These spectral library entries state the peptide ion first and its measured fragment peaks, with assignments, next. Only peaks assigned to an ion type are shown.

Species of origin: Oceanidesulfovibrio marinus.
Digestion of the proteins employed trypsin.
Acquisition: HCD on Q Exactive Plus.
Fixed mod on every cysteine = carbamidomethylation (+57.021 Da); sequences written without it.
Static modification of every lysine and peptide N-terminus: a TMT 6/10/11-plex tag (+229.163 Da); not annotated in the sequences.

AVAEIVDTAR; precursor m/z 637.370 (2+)
112.087	4	imm. R-NH3
158.092	10	y_1-NH3
173.092	3	int. TA
175.119	46	y_1
229.129	11	y_2-NH3
230.170	26	intact tag
246.156	5	y_2
273.212	10	a_1
301.207	32	b_1
329.190	3	y_3-H2O
330.177	5	y_3-NH3
347.203	100	y_3
372.281	6	a_2
400.275	20	b_2
445.203	6	y_4-NH3
462.230	3	y_4
471.312	11	b_3
561.299	4	y_5
572.361	2	a_4
600.355	30	b_4
628.362	9	precursor-H2O++
674.381	11	y_6
713.439	24	b_5
803.423	4	y_7
812.507	11	b_6
874.464	15	y_8
927.534	42	b_7
973.530	14	y_9
1028.582	4	b_8
P(correct): 99%

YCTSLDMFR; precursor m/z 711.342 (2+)
104.053	11	imm. M
120.081	24	imm. F
158.092	11	y_1-NH3
175.119	56	y_1
230.170	87	intact tag
305.160	19	y_2-NH3
393.233	21	b_1
453.227	100	y_3
553.264	10	b_2
654.310	10	b_3
702.332	9	precursor-H2O++
741.344	11	b_4
969.454	78	b_6
1029.451	13	y_8
1100.498	19	b_7
P(correct): 99%

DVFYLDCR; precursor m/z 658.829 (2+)
112.087	2	imm. R-NH3
120.081	4	imm. F
133.043	3	imm. C(cam)
136.076	4	imm. Y
158.092	2	y_1-NH3
175.119	8	y_1
230.170	10	intact tag
318.122	8	y_2-NH3
335.149	100	y_2
345.197	13	b_1
416.270	4	a_2
433.149	2	y_3-NH3
444.265	10	b_2
591.333	11	b_3
726.402	2	a_4
754.397	10	b_4
867.481	4	b_5
873.390	3	y_6
972.460	4	y_7
982.508	32	b_6
P(correct): 99%